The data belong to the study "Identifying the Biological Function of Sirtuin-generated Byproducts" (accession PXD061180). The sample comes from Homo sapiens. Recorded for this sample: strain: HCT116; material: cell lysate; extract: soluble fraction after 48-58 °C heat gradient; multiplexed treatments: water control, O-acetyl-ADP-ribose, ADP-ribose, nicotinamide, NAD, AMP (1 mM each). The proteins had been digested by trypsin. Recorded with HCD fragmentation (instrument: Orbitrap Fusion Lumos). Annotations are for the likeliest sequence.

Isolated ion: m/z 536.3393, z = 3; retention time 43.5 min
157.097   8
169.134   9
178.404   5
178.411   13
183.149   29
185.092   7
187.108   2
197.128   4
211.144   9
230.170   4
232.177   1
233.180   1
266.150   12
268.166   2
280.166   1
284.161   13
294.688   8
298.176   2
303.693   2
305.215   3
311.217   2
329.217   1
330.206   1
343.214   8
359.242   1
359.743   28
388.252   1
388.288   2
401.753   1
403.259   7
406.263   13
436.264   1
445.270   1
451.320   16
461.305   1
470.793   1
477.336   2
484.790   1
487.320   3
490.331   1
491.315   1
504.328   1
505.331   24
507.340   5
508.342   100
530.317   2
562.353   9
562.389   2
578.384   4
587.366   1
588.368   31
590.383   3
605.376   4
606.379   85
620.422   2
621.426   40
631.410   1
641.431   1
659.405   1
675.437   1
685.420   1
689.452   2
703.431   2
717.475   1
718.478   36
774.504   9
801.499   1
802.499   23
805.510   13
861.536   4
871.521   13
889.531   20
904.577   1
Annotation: y1 +K[TMTpro] (451.320) | y2 +G (508.342) | y3 +L (621.426) | y3^2 (311.217) | y4 +P (718.478) | y4^2 (359.743) | y5 +S (805.510) | y5^2 (403.259) | y6 +V (904.577) | b1 +[TMTpro]-T (406.263) | b2 +V (505.331) | b3 +T (606.379) | b4 +P (703.431) | b5 +V (802.499) | b6 +S (889.531) | y2-H2O (490.331) | y2-NH3 (491.315) | b2-H2O (487.320) | b3-H2O (588.368) | b4-H2O (685.420) | b6-H2O (871.521) | a2 (477.336) | a3 (578.384) | a4 (675.437) | a5 (774.504) | a6 (861.536) | internal-SP-CO (157.097) | internal-PV-CO (169.134) | internal-PL-CO (183.149) | internal-SP (185.092) | internal-VS (187.108) | internal-PV (197.128) | internal-PL (211.144) | internal-PVS-H2O (266.150) | internal-PLG (268.166) | internal-VTP-H2O (280.166) | internal-PVS (284.161) | internal-VTP (298.176) | intact tag (305.215)
Leading candidate: [TMTpro]-TVTPVSPLGK[TMTpro] (near certain)
Modified residues: a TMTpro tag on the N-terminus and a TMTpro tag on K10; Elemental formula: C61[13C]14H129N13[15N]4O20; Monoisotopic mass: 1605.9951 Da; Precursor mass error: +0.6 ppm; Intensity explained: 86%; Bonds covered: 9 of 9; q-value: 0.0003; Precursor neutral mass: 1605.996 Da